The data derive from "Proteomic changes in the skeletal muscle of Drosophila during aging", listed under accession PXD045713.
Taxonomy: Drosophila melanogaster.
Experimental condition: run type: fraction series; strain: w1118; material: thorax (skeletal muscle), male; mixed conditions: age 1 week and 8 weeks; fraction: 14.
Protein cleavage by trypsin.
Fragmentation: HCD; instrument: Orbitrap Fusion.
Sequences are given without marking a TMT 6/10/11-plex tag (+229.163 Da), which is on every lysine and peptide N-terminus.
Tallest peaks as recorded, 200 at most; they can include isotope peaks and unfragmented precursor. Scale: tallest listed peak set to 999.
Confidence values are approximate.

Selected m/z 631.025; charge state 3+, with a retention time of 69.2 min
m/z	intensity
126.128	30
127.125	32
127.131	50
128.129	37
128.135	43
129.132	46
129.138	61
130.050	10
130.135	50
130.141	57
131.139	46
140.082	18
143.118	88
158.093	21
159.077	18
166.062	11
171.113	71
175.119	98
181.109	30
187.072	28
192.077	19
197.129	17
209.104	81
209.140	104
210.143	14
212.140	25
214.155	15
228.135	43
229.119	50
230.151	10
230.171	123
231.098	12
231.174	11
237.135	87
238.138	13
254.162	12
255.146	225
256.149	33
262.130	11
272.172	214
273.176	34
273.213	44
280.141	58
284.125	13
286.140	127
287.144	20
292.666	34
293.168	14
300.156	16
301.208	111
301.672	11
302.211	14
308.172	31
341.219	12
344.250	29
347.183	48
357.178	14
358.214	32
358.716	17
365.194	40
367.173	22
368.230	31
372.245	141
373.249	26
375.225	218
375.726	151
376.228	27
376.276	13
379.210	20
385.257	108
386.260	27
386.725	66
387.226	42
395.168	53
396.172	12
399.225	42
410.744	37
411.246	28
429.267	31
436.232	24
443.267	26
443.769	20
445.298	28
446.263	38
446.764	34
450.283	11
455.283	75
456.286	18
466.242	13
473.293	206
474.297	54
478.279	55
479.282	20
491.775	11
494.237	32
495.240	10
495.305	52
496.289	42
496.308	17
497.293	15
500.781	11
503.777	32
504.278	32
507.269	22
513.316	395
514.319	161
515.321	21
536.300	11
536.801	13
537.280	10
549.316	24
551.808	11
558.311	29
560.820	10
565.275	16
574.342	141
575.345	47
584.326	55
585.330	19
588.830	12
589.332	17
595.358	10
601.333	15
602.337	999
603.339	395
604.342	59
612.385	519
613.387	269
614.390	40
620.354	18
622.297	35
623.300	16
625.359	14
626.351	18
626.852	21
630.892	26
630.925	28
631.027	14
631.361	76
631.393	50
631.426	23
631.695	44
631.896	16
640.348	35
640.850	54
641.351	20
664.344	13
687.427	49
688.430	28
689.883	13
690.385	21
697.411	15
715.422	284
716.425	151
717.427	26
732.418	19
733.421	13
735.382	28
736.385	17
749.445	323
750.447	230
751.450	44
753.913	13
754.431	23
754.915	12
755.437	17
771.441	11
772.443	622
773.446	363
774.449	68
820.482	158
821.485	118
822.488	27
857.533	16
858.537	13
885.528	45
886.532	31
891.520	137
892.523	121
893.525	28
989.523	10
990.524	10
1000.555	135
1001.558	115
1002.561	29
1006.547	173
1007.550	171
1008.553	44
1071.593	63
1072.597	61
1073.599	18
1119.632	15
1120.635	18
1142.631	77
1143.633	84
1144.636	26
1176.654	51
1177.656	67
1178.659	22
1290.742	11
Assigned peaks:
ion	m/z
y1 +R	175.12
y2 +P	272.17
y3 +L	385.26
y4 +Q	513.32
y5 +V	612.39
y6 +H	749.45
y6++	375.23
y7 +A	820.48
y7++	410.74
y8 +A	891.52
y8++	446.26
y9 +D	1006.55
y9++	503.78
y10 +I	1119.63
y11 +G	1176.65
y11++	588.83
b1 +A	301.21
b2 +A	372.25
b3 +T	473.29
b4 +E	602.34
b5 +I	715.42
b6 +G	772.44
b7 +I	885.53
b8 +D	1000.56
b9 +A	1071.59
b10 +A	1142.63
b11++ +H	640.35
b12++ +V	689.88
b13++ +Q	753.91
y1-NH3	158.09
y2-H2O	254.16
y2-NH3	255.15
y3-NH3	368.23
y4-H2O	495.31
y4-NH3	496.29
y5-NH3	595.36
y6-NH3	732.42
y9-NH3	989.52
y10-NH3++	551.81
b3-H2O	455.28
b4-H2O	584.33
b5-H2O	697.41
b6-H2O	754.43
a1	273.21
a2	344.25
a3	445.30
a4	574.34
a5	687.43
a7	857.53
precursor+++	631.03
IG-CO internal	143.12
DA-CO internal	159.08
IG internal	171.11
AH-CO internal	181.11
DA internal	187.07
AH internal	209.10
HV-CO internal	209.14
VQ internal	228.14
ID internal	229.12
TE internal	231.10
HV internal	237.14
AAH internal	280.14
GID internal	286.14
EIG internal	300.16
AHV internal	308.17
VQL internal	341.22
GIDA internal	357.18
HVQ internal	365.19
AAHV internal	379.21
DAAH internal	395.17
IGID internal	399.23
AHVQ internal	436.23
HVQL internal	478.28
tag ion	230.17
reporter ion	126.13
reporter ion	127.13
reporter ion	127.13
reporter ion	128.13
reporter ion	128.14
reporter ion	129.13
reporter ion	129.14
reporter ion	130.14
reporter ion	130.14
reporter ion	131.14
HV-CO internal iso1	210.14
tag ion iso1	231.17
HV internal iso1	238.14
y2-NH3 iso1	256.15
y2 iso1	273.18
GID internal iso1	287.14
b1 iso1	302.21
b2 iso1	373.25
y6++ iso1	375.73
y6++ iso2	376.23
y3 iso1	386.26
DAAH internal iso1	396.17
y7++ iso1	411.25
y8++ iso1	446.76
b3-H2O iso1	456.29
b3 iso1	474.30
HVQL internal iso1	479.28
y4-H2O iso1	496.31
y4-NH3 iso1	497.29
y9++ iso1	504.28
y4 iso1	514.32
y4 iso2	515.32
a4 iso1	575.35
b4-H2O iso1	585.33
b4 iso1	603.34
b4 iso2	604.34
y5 iso1	613.39
y5 iso2	614.39
b11++ iso1	640.85
b11++ iso2	641.35
a5 iso1	688.43
b5 iso1	716.43
b5 iso2	717.43
y6-NH3 iso1	733.42
y6 iso1	750.45
y6 iso2	751.45
b6-H2O iso1	755.44
b6 iso1	773.45
b6 iso2	774.45
y7 iso1	821.49
y7 iso2	822.49
a7 iso1	858.54
b7 iso1	886.53
y8 iso1	892.52
y8 iso2	893.53
y9-NH3 iso1	990.52
b8 iso1	1001.56
b8 iso2	1002.56
y9 iso1	1007.55
y9 iso2	1008.55
b9 iso1	1072.60
b9 iso2	1073.60
y10 iso1	1120.64
b10 iso1	1143.63
b10 iso2	1144.64
y11 iso1	1177.66
y11 iso2	1178.66
Interpretation: AATEIGIDAAHVQLPR
Est. probability: 99%
Competing matches: n/a
Mods: only the fixed ones | Elemental formula: C80[13C]4H140N23[15N]O25 | Monoisotopic mass: 1890.0526 Da | Explained intensity: 90% | Backbone bonds with an ion: 15 of 15 | Neutral mass: 1890.053 Da | Order taken from the database: none